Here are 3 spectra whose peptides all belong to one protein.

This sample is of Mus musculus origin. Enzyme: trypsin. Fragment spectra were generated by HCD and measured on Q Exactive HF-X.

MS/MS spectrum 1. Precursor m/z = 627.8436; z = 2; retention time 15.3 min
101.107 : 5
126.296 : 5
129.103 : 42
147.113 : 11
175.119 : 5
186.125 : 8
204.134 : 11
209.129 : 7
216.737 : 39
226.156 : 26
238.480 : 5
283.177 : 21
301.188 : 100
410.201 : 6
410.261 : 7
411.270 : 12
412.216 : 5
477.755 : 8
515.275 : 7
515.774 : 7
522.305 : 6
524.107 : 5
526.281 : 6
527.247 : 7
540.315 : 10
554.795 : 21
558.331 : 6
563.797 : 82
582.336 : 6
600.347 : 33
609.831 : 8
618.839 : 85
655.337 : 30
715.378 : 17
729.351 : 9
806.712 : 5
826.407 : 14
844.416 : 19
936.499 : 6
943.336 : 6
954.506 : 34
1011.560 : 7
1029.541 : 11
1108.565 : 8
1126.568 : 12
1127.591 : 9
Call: KPGKEDGNKPGK
Chance of being right: 0.99
Close rivals: nothing close
Peak identities: 101.11 (a1) | 129.10 (y1-H2O) | 147.11 (y1) | 186.13 (y2-H2O) | 204.13 (y2) | 209.13 (b2-NH3) | 226.16 (b2) | 283.18 (b3) | 301.19 (y3) | 411.27 (b4) | 477.76 (b9^2+) | 515.28 (y10^2+) | 515.77 (y10^2+ 13C) | 522.31 (b5-H2O) | 526.28 (b10^2+) | 527.25 (PGKED internal) | 540.32 (b5) | 554.80 (b11^2+) | 563.80 (y11^2+) | 600.35 (y6) | 618.84 (parent-H2O^2+) | 655.34 (b6) | 715.38 (y7) | 826.41 (b8) | 844.42 (y8) | 936.50 (b9-H2O) | 954.51 (b9) | 1029.54 (y10) | 1108.57 (b11)

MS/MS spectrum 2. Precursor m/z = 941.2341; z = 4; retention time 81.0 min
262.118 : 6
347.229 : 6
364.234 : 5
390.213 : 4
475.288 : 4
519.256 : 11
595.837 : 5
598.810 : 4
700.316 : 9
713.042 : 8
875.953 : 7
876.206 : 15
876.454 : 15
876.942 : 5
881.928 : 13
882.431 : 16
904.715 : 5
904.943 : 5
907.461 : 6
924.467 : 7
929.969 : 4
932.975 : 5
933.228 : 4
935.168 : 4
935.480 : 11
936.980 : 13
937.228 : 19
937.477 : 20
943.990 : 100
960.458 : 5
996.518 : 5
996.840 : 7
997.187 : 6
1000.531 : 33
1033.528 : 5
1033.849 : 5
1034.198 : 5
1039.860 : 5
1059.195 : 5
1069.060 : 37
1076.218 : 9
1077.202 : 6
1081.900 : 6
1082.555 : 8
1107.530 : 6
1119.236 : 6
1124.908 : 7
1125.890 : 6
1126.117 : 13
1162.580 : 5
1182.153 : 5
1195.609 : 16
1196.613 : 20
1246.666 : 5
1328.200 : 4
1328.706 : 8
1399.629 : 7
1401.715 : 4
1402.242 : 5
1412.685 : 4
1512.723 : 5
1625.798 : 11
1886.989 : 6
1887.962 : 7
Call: FNKEQQNAFYEILHLPNLNEEQRNGFIQSLK
Chance of being right: 0.99
Close rivals: nothing close
Peak identities: 262.12 (b2) | 347.23 (y3) | 364.23 (ILH internal) | 390.21 (b3) | 475.29 (y4) | 519.26 (b4) | 595.84 (y10^2+) | 700.32 (b11^2+) | 713.04 (y18^3+) | 875.95 (y29^4+) | 876.21 (y29^4+ 13C) | 876.45 (y29^4+ 13C2) | 881.93 (b14^2+) | 882.43 (b14^2+ 13C) | 929.97 (b15-NH3^2+) | 935.48 (y16-NH3^2+) | 936.98 (parent-NH3^4+) | 937.23 (parent-NH3^4+ 13C) | 937.48 (parent-NH3^4+ 13C2) | 943.99 (y16^2+) | 960.46 (b8) | 996.52 (y25^3+) | 1000.53 (y17^2+) | 1069.06 (y18^2+) | 1081.90 (y27^3+) | 1107.53 (b9) | 1124.91 (y28^3+) | 1182.15 (y20^2+) | 1246.67 (y21^2+) | 1328.20 (y22^2+) | 1328.71 (y22^2+ 13C) | 1399.63 (b11) | 1512.72 (b12) | 1625.80 (b13) | 1886.99 (y16)

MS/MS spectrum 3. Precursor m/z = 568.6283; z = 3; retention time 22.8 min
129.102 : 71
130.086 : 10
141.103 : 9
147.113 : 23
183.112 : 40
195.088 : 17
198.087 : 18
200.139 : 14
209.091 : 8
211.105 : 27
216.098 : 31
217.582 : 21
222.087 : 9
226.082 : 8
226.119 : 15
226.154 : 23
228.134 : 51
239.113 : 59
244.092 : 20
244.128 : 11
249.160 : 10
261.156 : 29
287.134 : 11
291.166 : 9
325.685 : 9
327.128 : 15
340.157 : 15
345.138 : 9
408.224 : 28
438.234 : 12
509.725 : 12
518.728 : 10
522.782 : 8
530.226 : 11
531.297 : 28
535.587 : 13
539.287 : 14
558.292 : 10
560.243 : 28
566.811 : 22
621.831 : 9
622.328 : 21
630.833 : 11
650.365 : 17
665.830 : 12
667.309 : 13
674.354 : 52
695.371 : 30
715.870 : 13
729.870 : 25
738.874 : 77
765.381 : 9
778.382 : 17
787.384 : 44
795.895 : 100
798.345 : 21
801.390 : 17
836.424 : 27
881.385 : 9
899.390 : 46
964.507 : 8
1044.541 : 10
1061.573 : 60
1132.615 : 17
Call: LNESQAPKADNKFNK
Chance of being right: 0.99
Close rivals: nothing close
Peak identities: 129.10 (y1-H2O) | 130.09 (y1-NH3) | 147.11 (y1) | 198.09 (SQ-H2O internal) | 200.14 (a2) | 211.11 (b2-NH3) | 216.10 (SQ internal) | 226.08 (NE-H2O internal) | 226.15 (PK internal) | 228.13 (b2) | 244.09 (NE internal) | 244.13 (y2-NH3) | 261.16 (y2) | 287.13 (SQA internal) | 325.69 (y5^2+) | 327.13 (ESQ-H2O internal) | 345.14 (ESQ internal) | 408.22 (y3) | 522.78 (y9-NH3^2+) | 531.30 (y9^2+) | 558.29 (y10-NH3^2+) | 566.81 (y10^2+) | 621.83 (y11-H2O^2+) | 622.33 (y11-NH3^2+) | 630.83 (y11^2+) | 650.37 (y5) | 674.35 (y12^2+) | 729.87 (y13-H2O^2+) | 738.87 (y13^2+) | 765.38 (y6) | 787.38 (y14-NH3^2+) | 795.90 (y14^2+) | 836.42 (y7) | 964.51 (y8) | 1044.54 (y9-NH3) | 1061.57 (y9) | 1132.62 (y10)

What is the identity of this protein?
Immunoglobulin G-binding protein A (spa, P38507, Staphylococcus aureus).

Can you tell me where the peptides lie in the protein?
LNESQAPKADNKFNK (204-218), FNKEQQNAFYEILHLPNLNEEQRNGFIQSLK (216-246), KPGKEDGNKPGK (333-344).

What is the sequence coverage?
Sequence coverage is 11% (55 of 508 residues).